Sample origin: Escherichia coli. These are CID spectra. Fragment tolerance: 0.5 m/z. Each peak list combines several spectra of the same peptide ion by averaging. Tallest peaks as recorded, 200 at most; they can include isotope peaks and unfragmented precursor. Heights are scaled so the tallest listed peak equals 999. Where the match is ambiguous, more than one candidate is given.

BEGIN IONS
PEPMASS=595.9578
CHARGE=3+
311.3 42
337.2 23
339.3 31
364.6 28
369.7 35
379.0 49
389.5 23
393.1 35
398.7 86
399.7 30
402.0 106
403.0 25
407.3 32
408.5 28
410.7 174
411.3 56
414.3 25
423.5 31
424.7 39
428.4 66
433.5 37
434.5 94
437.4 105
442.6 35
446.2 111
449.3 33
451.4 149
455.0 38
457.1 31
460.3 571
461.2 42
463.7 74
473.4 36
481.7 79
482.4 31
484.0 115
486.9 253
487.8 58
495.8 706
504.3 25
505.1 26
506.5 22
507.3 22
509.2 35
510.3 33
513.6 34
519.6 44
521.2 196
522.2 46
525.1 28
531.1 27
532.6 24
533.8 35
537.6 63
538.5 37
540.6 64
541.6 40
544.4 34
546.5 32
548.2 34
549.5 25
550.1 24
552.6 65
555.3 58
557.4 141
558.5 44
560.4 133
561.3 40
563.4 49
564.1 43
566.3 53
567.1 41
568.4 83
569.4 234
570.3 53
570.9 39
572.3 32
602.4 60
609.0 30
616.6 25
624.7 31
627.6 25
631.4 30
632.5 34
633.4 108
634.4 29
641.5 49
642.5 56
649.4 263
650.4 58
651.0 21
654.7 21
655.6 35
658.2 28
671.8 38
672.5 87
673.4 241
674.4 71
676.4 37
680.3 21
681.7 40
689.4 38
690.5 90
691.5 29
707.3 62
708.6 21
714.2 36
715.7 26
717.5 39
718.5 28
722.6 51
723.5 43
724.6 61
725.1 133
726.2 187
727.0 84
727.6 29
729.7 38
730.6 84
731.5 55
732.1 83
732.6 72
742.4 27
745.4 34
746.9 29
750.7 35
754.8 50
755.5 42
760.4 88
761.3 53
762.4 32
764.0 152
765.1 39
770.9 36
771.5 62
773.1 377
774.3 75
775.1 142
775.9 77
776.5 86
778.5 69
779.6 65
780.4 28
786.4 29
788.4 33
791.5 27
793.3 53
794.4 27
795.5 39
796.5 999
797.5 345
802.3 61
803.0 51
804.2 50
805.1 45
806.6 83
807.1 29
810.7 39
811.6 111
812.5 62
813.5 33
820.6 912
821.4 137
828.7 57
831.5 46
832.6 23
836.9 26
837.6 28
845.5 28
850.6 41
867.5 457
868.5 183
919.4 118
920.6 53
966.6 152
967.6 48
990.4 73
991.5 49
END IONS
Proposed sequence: SRQDDAM(ox)VAFQNFIK, 0.99
Molecular formula: C77H120N22O25S | Theoretical neutral mass: 1784.8516 Da | Intensity explained: 49% | Protein: Cell division coordinator CpoB (cpoB, P45955) | Position in protein: 157-171 | Order not shown by the fragments: S1-A6
Assigned peaks: 407.3 y3, 410.7 b7²⁺, 434.5 y7²⁺, 451.4 b8-H2O²⁺, 460.3 b8²⁺, 484.0 y8²⁺, 486.9 b9-H2O²⁺, 495.8 b9²⁺, 521.2 y4, 522.2 y4 iso1, 557.4 y9²⁺, 560.4 b10-H2O²⁺, 569.4 b10²⁺, 633.4 b11²⁺, 649.4 y5, 673.4 b6, 674.4 b6 iso1, 690.5 b12²⁺, 764.0 b13²⁺, 796.5 y6, 797.5 y6 iso1, 811.6 b14-H2O²⁺, 820.6 b14²⁺, 867.5 y7, 868.5 y7 iso1, 919.4 b8, 920.6 b8 iso1, 966.6 y8, 967.6 y8 iso1